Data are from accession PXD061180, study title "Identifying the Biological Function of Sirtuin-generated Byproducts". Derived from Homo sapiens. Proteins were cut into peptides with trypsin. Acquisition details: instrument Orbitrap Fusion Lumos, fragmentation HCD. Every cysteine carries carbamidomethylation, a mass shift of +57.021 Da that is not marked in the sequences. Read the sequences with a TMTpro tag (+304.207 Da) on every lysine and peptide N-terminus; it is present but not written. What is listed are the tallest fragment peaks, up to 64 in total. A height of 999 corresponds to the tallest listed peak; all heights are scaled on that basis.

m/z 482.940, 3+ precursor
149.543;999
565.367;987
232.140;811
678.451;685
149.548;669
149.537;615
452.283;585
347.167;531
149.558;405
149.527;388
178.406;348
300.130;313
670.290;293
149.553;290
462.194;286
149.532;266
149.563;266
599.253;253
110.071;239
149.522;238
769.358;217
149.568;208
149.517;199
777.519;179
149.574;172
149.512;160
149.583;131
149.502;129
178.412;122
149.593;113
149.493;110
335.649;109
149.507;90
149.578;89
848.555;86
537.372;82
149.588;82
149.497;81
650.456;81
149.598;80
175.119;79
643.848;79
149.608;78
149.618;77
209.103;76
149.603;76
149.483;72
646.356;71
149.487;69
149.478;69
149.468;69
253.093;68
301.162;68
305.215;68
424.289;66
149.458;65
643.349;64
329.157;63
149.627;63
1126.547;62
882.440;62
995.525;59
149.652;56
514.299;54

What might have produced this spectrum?
FLIVAHDDGR [very high]

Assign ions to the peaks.
immonium H at 110.071, y(1)+ at 175.119, int. AH at 209.103, y(2)+ at 232.140, int. HD at 253.093, y(5)++ at 300.130, tag ion at 305.215, y(3)-H2O+ at 329.157, y(6)++ at 335.649, y(3)+ at 347.167, a(1)+ at 424.289, b(1)+ at 452.283, y(4)+ at 462.194, a(2)+ at 537.372, b(2)+ at 565.367, y(5)+ at 599.253, a(3)+ at 650.456, y(6)+ at 670.290, b(3)+ at 678.451, y(7)+ at 769.358, b(4)+ at 777.519, b(5)+ at 848.555, y(8)+ at 882.440, y(9)+ at 995.525